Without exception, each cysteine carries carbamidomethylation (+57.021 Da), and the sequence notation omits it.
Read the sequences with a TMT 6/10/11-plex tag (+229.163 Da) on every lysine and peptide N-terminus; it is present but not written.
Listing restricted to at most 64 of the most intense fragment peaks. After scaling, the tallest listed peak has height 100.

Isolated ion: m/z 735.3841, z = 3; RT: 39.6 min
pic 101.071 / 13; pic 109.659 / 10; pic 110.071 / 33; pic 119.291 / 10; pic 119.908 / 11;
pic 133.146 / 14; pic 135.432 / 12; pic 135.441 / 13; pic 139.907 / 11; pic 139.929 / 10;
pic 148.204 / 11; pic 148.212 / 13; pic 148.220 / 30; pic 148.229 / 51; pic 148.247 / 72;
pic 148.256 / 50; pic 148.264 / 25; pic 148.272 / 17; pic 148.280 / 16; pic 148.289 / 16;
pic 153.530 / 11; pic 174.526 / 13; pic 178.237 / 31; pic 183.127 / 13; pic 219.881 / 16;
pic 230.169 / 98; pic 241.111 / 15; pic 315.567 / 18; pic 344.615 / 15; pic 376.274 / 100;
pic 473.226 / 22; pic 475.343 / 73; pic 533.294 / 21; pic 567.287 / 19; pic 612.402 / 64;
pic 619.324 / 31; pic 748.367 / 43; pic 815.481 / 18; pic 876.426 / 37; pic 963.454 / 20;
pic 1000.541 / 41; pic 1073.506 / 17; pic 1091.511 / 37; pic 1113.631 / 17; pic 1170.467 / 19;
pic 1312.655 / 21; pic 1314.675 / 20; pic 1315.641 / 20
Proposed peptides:
  SNTSEQSQLGAEMHVK: very strong
PTMs: only the fixed ones
Calculated mass: 2203.1309 Da
Error: -0.2 ppm
Explained intensity: 49%
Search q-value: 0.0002
Organism: Felis catus
Observed mass: 2203.130 Da
Ion assignments: imm. Q = 101.07, imm. H = 110.07, cleaved tag = 230.17, y1 = 376.27, y2 = 475.34, y3 = 612.40, b4 = 619.32, b5 = 748.37, b6 = 876.43, b7 = 963.45, y7 = 1000.54, b8-H2O = 1073.51, b8 = 1091.51, y8 = 1113.63, b11-NH3 = 1315.64

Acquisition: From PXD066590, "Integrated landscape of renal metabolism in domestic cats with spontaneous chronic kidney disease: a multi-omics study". Sample from Felis catus. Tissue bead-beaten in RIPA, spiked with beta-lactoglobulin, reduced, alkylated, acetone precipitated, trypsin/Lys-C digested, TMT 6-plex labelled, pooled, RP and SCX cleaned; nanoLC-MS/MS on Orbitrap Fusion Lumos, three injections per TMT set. The proteins underwent trypsin digestion. Analysis was carried out on Orbitrap Fusion Lumos.